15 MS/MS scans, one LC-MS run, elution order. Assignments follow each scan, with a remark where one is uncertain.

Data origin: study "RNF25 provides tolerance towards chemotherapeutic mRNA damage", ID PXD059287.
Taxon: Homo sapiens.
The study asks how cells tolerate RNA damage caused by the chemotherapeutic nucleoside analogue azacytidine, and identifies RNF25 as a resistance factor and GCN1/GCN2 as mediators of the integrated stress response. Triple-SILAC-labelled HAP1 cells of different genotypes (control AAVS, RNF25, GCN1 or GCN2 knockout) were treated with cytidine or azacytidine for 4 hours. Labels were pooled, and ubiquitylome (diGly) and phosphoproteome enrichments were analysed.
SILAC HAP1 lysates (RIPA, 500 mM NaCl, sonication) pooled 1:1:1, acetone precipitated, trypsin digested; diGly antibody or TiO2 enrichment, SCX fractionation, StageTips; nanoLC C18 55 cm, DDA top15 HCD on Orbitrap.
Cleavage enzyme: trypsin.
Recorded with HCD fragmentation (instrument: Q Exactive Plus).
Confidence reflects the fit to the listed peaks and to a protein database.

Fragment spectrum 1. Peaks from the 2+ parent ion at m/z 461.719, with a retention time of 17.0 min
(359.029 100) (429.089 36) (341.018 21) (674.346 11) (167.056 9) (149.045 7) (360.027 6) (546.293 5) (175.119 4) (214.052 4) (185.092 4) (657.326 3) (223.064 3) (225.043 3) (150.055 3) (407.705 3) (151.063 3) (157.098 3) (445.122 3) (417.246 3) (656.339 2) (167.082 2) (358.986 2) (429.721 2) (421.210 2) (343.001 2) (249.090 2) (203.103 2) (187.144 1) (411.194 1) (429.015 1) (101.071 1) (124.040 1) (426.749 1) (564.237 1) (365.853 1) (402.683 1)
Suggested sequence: TM[+15.9949]QEIER - fairly confident, 90%
Stretches of unproven order: I5-E6
Peak assignments: 101.071 (Imm-Q), 175.119 (y1), 185.092 (b2-CH4SO), 249.090 (b2), 402.683 (y6-NH3^2), 411.194 (y6^2), 417.246 (y3), 429.721 (p-CH4SO^2), 546.293 (y4), 656.339 (y5-H2O), 657.326 (y5-NH3), 674.346 (y5)

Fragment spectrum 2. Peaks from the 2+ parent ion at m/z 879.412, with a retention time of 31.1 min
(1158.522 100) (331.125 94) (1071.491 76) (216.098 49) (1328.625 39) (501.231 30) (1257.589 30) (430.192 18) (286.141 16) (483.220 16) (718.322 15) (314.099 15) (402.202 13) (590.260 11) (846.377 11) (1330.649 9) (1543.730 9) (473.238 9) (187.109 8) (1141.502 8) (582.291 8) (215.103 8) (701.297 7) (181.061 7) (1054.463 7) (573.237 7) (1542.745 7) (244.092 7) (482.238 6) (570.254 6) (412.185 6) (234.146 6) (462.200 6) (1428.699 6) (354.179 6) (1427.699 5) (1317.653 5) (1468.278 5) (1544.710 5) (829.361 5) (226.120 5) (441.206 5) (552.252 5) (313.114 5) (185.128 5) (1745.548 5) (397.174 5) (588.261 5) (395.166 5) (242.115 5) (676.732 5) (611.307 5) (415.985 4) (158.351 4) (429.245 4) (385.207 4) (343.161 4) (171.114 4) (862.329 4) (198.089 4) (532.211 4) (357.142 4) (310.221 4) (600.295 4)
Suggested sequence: SQDVAVSPQQQQC[+125.0477]SK - fairly confident, 90%
Peak assignments: 171.114 (int. VA), 187.109 (int. VS), 198.089 (b2-H2O), 215.103 (int. DV), 216.098 (b2), 226.120 (int. PQ), 234.146 (y2), 244.092 (int. QD), 286.141 (int. DVA), 313.114 (b3-H2O), 314.099 (b3-NH3), 331.125 (b3), 343.161 (int. QDV), 354.179 (int. PQQ), 385.207 (int. DVAV), 412.185 (b4-H2O), 430.192 (b4), 441.206 (int. SPQQ), 462.200 (y3), 473.238 (a5), 482.238 (int. PQQQ), 483.220 (b5-H2O), 501.231 (b5), 573.237 (y4-NH3), 582.291 (b6-H2O), 590.260 (y4), 600.295 (b6), 701.297 (y5-NH3), 718.322 (y5), 829.361 (y6-NH3), 846.377 (y6), 1054.463 (y8-NH3), 1071.491 (y8), 1141.502 (y9-NH3), 1158.522 (y9), 1257.589 (y10), 1328.625 (y11), 1427.699 (y12), 1428.699 (y12 M+1)

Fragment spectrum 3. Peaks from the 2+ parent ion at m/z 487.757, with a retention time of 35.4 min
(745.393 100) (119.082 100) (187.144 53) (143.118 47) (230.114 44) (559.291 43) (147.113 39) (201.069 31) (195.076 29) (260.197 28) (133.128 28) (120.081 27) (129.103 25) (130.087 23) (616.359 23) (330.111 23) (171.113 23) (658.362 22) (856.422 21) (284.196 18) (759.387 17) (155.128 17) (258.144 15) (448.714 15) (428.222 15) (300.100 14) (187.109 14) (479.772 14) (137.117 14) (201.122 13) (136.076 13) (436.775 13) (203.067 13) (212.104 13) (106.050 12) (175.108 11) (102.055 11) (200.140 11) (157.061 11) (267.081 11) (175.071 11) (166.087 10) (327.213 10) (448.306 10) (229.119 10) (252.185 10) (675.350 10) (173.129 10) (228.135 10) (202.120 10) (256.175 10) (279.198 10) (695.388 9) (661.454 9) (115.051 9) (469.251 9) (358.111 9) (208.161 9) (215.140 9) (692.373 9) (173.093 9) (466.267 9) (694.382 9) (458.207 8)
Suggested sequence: TQSVAC[+125.0477]IK - fairly confident, 90%
Peak assignments: 129.103 (y1-H2O), 130.087 (y1-NH3), 147.113 (y1), 202.120 (a2), 212.104 (b2-H2O), 230.114 (b2), 258.144 (int. SVA), 260.197 (y2), 428.222 (y7-H2O^2), 559.291 (y4), 658.362 (y5), 745.393 (y6), 856.422 (y7-NH3)

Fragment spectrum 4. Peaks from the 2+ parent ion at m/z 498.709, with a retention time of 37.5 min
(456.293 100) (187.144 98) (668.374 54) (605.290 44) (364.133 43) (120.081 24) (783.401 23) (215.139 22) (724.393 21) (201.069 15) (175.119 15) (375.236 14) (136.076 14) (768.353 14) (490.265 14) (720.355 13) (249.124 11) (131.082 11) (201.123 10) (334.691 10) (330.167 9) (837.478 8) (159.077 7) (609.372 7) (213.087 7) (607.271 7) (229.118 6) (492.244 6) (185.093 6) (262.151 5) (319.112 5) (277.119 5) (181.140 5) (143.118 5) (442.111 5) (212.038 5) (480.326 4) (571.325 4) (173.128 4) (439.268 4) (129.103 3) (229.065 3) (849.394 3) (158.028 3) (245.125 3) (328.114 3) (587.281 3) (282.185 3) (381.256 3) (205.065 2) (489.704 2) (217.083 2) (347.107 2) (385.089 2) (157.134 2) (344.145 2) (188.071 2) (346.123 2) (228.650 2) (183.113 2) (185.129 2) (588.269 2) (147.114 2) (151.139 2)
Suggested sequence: C[+125.0477]YDDLSR - fairly confident, 90%
Peak assignments: 136.076 (Imm-Y), 175.119 (y1), 201.069 (a1), 245.125 (y2-NH3), 262.151 (y2), 344.145 (int. DDL), 364.133 (a2), 375.236 (y3), 489.704 (p-H2O^2), 490.265 (y4), 587.281 (y5-H2O), 588.269 (y5-NH3), 605.290 (y5), 768.353 (y6)
Further peaks fit a co-eluting peptide: TLDPDPAIR (2+, m/z 499.27): 215.139 (b2), 330.167 (b3), 456.293 (y4), 571.325 (y5), 668.374 (y6), 783.401 (y7)

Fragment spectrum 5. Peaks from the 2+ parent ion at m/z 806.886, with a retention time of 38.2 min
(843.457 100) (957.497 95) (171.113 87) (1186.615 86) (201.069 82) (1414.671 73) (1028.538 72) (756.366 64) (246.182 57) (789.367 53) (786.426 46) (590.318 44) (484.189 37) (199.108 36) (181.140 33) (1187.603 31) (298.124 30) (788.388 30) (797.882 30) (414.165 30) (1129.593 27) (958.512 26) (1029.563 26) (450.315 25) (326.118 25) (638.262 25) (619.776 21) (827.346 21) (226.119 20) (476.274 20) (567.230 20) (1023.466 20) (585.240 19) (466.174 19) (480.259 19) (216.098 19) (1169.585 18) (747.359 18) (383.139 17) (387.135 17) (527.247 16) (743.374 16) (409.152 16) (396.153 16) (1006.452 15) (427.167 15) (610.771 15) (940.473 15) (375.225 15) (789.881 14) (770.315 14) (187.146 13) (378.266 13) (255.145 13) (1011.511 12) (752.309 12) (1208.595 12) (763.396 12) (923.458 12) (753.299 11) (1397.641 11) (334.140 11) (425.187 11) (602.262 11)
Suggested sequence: TPC[+125.0477]GTANGPVNTEVK - fairly confident, 90%
Peak assignments: 171.113 (a2), 199.108 (b2), 216.098 (int. NT), 246.182 (y2), 298.124 (int. PC[+125.0477]-CO), 326.118 (int. PC[+125.0477]), 375.225 (y3), 383.139 (int. PC[+125.0477]G), 387.135 (int. C[+125.0477]GT), 409.152 (b3-H2O), 427.167 (b3), 466.174 (b4-H2O), 476.274 (y4), 484.189 (b4), 567.230 (b5-H2O), 585.240 (b5), 590.318 (y5), 638.262 (b6-H2O), 747.359 (y14-H2O^2), 752.309 (b7-H2O), 753.299 (b7-NH3), 756.366 (y14^2), 770.315 (b7), 786.426 (y7), 797.882 (p-H2O^2), 827.346 (b8), 843.457 (y8), 940.473 (y9-NH3), 957.497 (y9), 1006.452 (b10-NH3), 1011.511 (y10-NH3), 1023.466 (b10), 1028.538 (y10), 1129.593 (y11), 1169.585 (y12-NH3), 1186.615 (y12), 1397.641 (y13-NH3), 1414.671 (y13)

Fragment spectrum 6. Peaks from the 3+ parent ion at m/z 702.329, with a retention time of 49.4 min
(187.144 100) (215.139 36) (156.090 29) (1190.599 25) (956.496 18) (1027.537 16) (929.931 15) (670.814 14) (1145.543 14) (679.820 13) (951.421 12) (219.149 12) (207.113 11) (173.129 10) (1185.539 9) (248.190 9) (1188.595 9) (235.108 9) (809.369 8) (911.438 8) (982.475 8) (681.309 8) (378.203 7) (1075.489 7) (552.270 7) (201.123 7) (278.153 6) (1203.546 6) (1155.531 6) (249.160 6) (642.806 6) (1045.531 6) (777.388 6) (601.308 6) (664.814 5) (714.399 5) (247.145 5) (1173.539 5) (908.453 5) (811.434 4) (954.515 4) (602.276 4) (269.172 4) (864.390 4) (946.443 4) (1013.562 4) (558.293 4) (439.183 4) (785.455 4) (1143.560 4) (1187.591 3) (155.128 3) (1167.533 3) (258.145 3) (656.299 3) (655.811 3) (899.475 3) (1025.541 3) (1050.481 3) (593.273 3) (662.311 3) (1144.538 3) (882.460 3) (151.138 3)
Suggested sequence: VFPPDEIEQVSNKDDMK[+114.0429] - tentative, 50%; or VFPPDEIEQVSNK[+114.0429]DDMK - tentative, 40%
The doubt is over which residue is modified.
Peak assignments for the leading candidate: 219.149 (a2), 247.145 (b2), 864.390 (y6), 929.931 (y15^2), 951.421 (y7), 1050.481 (y8)

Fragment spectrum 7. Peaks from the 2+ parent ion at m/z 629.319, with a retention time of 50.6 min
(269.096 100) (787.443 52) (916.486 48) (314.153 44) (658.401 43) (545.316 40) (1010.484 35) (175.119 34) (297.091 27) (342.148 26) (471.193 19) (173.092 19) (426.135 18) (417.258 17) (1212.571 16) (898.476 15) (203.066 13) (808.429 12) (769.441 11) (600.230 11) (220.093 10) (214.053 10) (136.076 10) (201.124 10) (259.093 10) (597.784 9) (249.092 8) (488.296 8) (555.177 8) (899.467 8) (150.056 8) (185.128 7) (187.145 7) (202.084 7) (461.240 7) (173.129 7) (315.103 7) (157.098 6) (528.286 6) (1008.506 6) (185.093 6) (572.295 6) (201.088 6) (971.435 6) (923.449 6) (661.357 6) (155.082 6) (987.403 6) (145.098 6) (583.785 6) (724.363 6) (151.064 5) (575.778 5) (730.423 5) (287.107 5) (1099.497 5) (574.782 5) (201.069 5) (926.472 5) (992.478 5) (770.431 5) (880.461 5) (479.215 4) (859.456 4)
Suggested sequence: C[+125.0477]LEELQK[+114.0429]R - fairly confident, 90%
Peak assignments: 175.119 (y1), 201.069 (a1), 259.093 (int. EE), 314.153 (a2), 342.148 (b2), 417.258 (y2), 471.193 (b3), 528.286 (y3-NH3), 545.316 (y3), 600.230 (b4), 658.401 (y4), 787.443 (y5), 898.476 (y6-H2O), 899.467 (y6-NH3), 916.486 (y6)

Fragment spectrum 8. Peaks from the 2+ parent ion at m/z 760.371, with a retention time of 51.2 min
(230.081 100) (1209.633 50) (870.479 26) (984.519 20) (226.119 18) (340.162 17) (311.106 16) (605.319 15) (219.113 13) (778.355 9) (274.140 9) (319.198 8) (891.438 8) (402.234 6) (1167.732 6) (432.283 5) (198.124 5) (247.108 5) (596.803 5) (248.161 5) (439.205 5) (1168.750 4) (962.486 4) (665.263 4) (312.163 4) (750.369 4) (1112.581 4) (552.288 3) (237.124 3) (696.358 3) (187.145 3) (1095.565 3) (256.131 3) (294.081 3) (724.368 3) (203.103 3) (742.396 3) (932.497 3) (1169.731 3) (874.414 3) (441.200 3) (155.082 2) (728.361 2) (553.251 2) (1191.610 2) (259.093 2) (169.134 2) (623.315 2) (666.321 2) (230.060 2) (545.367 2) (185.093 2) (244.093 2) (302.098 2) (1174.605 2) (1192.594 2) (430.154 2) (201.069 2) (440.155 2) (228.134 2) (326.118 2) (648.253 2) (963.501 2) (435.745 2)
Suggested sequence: YM[+15.9949]PQNPC[+125.0477]IIATK - fairly confident, 90%
Peak assignments: 247.108 (b2-CH4SO), 248.161 (y2), 311.106 (b2), 319.198 (y3), 340.162 (int. PQN), 432.283 (y4), 435.745 (y7^2), 439.205 (int. PC[+125.0477]I), 545.367 (y5), 552.288 (int. PC[+125.0477]II), 596.803 (y10-NH3^2), 605.319 (y10^2), 724.368 (int. PC[+125.0477]IIAT), 778.355 (int. PQNPC[+125.0477]I), 870.479 (y7), 984.519 (y8), 1112.581 (y9), 1209.633 (y10)

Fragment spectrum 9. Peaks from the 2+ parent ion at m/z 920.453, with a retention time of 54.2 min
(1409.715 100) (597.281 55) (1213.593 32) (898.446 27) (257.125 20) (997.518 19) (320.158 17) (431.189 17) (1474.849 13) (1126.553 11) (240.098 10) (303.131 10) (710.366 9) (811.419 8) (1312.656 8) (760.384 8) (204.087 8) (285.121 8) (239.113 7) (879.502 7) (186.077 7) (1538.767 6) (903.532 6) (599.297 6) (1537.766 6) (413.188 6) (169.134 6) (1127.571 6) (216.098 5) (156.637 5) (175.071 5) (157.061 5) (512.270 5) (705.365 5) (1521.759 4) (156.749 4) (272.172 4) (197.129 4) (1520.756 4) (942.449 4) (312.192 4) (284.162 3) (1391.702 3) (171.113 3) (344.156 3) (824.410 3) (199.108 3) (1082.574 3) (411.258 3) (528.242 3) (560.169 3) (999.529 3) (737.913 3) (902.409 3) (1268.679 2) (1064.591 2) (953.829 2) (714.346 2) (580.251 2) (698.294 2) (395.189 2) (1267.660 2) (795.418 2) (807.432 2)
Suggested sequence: SSQQPVSEVSTIPC[+125.0477]PR - fairly confident, 90%
Peak assignments: 157.061 (b2-H2O), 169.134 (int. PV-CO), 175.071 (b2), 197.129 (int. PV), 216.098 (int. SQ), 257.125 (int. QQ), 272.172 (y2), 284.162 (int. PVS), 285.121 (b3-H2O), 303.131 (b3), 312.192 (int. TIP), 344.156 (int. SQQ), 431.189 (b4), 512.270 (int. PVSEV), 528.242 (b5), 580.251 (y4-NH3), 597.281 (y4), 705.365 (y12^2), 710.366 (y5), 714.346 (b7), 760.384 (y13-H2O^2), 811.419 (y6), 824.410 (y14-H2O^2), 898.446 (y7), 942.449 (b9), 997.518 (y8), 1126.553 (y9), 1213.593 (y10), 1312.656 (y11), 1391.702 (y12-H2O), 1409.715 (y12), 1520.756 (y13-NH3), 1521.759 (y13-NH3 M+1), 1537.766 (y13), 1538.767 (y13 M+1)

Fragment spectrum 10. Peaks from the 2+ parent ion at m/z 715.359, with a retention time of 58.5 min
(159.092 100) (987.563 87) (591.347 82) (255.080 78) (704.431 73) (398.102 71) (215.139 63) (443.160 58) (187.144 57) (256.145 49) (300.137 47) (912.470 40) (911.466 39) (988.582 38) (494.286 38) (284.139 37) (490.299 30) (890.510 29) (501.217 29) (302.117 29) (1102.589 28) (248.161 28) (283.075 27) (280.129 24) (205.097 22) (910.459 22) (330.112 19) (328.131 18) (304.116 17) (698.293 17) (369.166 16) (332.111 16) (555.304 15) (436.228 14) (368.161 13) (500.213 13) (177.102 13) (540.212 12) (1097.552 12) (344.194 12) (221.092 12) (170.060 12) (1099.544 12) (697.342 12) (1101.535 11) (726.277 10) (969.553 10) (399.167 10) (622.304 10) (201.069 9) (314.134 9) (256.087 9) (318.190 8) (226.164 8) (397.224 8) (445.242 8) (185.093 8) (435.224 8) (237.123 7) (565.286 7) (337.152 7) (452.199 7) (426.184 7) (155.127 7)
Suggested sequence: C[+125.0477]VDPWLTK[+114.0429]TK - fairly confident, 90%
Peak assignments: 159.092 (Imm-W), 187.144 (int. LT-CO), 201.069 (a1), 215.139 (int. LT), 248.161 (y2), 256.145 (int. PW-CO), 284.139 (int. PW), 300.137 (a2), 328.131 (b2), 344.194 (int. TK[+114.0429]), 397.224 (int. PWL), 399.167 (int. DPW), 443.160 (b3), 445.242 (int. TK[+114.0429]T), 490.299 (y3), 494.286 (y7^2), 540.212 (b4), 591.347 (y4), 704.431 (y5), 890.510 (y6), 969.553 (y7-H2O), 987.563 (y7), 1102.589 (y8)

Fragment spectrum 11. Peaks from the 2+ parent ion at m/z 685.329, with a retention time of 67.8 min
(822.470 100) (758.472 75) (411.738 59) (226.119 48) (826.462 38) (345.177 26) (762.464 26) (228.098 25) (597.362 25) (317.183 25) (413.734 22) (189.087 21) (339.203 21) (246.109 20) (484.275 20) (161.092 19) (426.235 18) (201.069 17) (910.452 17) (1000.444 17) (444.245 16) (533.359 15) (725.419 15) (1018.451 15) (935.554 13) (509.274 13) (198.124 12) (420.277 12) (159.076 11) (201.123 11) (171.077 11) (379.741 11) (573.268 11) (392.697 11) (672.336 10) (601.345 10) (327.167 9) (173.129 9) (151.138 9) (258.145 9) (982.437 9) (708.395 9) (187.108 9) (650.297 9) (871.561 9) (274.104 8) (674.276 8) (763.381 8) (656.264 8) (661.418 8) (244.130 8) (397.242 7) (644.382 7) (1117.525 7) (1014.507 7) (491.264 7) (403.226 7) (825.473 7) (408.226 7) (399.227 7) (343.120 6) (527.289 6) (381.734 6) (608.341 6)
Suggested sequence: TGDSVFLC[+125.0477]FQK - fairly confident, 90%
Peak assignments: 159.076 (b2), 246.109 (a3), 258.145 (y2-NH3), 274.104 (b3), 650.297 (y4), 763.381 (y5), 910.452 (y6)

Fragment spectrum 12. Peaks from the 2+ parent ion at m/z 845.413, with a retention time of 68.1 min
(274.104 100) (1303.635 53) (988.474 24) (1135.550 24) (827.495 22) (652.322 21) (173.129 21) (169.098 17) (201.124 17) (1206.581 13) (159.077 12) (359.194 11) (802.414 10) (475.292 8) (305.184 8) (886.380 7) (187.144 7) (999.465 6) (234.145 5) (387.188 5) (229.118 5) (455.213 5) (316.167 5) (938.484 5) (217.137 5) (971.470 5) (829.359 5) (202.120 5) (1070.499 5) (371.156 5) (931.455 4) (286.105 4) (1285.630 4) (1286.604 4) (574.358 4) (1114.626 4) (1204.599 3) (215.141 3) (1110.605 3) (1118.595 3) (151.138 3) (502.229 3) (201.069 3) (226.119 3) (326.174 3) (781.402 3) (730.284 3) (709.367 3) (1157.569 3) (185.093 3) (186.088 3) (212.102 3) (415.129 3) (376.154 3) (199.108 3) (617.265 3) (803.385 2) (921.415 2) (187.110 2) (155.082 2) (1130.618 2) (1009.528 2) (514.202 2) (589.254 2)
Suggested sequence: TGDLPAFGEC[+125.0477]VGIASK - fairly confident, 90%
Peak assignments: 159.077 (b2), 169.098 (int. PA), 201.124 (int. DL-CO), 229.118 (int. DL), 234.145 (y2), 274.104 (b3), 305.184 (y3), 316.167 (int. PAF), 359.194 (a4), 387.188 (b4), 415.129 (int. GEC[+125.0477]), 475.292 (y5), 502.229 (int. PAFGE), 574.358 (y6), 652.322 (y12^2), 730.284 (int. PAFGEC[+125.0477]), 802.414 (y7), 931.455 (y8), 988.474 (y9), 1135.550 (y10), 1206.581 (y11), 1285.630 (y12-H2O), 1286.604 (y12-NH3), 1303.635 (y12)

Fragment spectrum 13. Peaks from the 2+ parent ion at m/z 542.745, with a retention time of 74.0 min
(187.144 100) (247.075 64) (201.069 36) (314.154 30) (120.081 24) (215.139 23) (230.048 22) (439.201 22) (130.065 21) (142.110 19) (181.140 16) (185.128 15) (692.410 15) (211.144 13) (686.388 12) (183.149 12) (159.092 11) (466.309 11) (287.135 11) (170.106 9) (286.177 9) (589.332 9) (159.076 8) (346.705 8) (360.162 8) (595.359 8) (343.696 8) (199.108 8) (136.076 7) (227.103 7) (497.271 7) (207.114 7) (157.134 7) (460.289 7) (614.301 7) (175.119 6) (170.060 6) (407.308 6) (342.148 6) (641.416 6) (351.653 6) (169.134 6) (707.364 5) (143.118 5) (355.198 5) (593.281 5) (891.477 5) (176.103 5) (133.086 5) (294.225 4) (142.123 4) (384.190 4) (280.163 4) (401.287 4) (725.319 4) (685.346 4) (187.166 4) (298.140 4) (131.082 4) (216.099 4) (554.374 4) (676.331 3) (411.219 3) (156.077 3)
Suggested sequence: TGQPLC[+125.0477]IC[+125.0477] - fairly confident, 90%
Peak assignments: 131.082 (a2), 159.076 (b2), 247.075 (y1), 287.135 (b3), 342.148 (y2-H2O), 360.162 (y2), 384.190 (b4), 497.271 (b5)

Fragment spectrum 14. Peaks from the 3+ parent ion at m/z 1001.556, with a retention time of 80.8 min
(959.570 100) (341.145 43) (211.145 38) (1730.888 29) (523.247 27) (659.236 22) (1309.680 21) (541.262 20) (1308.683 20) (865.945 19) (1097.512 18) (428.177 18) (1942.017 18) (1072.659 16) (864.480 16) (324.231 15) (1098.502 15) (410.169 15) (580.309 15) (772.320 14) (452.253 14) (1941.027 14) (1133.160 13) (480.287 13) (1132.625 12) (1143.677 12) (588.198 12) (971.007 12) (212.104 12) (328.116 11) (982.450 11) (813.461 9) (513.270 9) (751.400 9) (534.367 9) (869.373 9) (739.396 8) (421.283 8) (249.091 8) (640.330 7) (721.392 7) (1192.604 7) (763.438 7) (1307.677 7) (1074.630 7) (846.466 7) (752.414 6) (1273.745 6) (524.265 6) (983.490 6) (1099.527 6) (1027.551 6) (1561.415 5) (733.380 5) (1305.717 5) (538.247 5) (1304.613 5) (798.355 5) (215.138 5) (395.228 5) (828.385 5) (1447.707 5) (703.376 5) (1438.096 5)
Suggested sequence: VVPNESIPIIPIPDDMEAIPVKQFVK[+114.0429] - leaning, 75%; or VVPNESIPIIPIPDDMEAIPVK[+114.0429]QFVK - doubtful, 15%
The doubt is over which residue is modified.
Peak assignments for the leading candidate: 328.116 (int. PDD), 341.145 (int. PNE), 421.283 (int. PIIP), 428.177 (int. PNES), 480.287 (y7^2), 534.367 (int. PIIPI), 538.247 (int. PIPDD), 541.262 (int. PNESI), 588.198 (int. PDDME), 659.236 (int. PDDMEA), 721.392 (b7-H2O), 739.396 (b7), 751.400 (y12-NH3^2), 763.438 (y5), 865.945 (y14^2), 959.570 (y7), 971.007 (y16^2), 1027.551 (y17^2), 1072.659 (y8), 1132.625 (y19^2), 1143.677 (y9), 1730.888 (b16), 1941.027 (y16), 1942.017 (y16 M+1)

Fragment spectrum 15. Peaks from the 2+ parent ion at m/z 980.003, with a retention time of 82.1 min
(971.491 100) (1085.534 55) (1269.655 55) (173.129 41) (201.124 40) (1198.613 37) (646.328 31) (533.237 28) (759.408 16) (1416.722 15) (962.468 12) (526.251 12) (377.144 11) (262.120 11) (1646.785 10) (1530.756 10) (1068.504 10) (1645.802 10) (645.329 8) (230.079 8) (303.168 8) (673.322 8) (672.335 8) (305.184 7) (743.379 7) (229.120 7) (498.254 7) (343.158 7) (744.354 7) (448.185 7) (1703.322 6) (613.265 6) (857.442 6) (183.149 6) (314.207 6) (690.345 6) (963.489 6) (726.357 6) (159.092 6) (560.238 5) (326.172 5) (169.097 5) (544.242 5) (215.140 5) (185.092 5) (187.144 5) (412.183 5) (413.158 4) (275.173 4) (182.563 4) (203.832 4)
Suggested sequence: SLIDNFALNPDILC[+125.0477]SAK - fairly confident, 90%
Peak assignments: 173.129 (a2), 201.124 (b2), 229.120 (int. ID), 230.079 (int. DN), 262.120 (int. NF), 305.184 (y3), 314.207 (b3), 326.172 (int. PDI), 377.144 (int. DNF), 448.185 (int. DNFA), 526.251 (b5-NH3), 533.237 (y4), 646.328 (y5), 672.335 (b6-H2O), 673.322 (b6-NH3), 690.345 (b6), 743.379 (b7-H2O), 744.354 (b7-NH3), 759.408 (y6), 857.442 (b8-NH3), 971.491 (y8), 1068.504 (y9-NH3), 1085.534 (y9), 1198.613 (y10), 1269.655 (y11), 1416.722 (y12), 1530.756 (y13), 1645.802 (y14)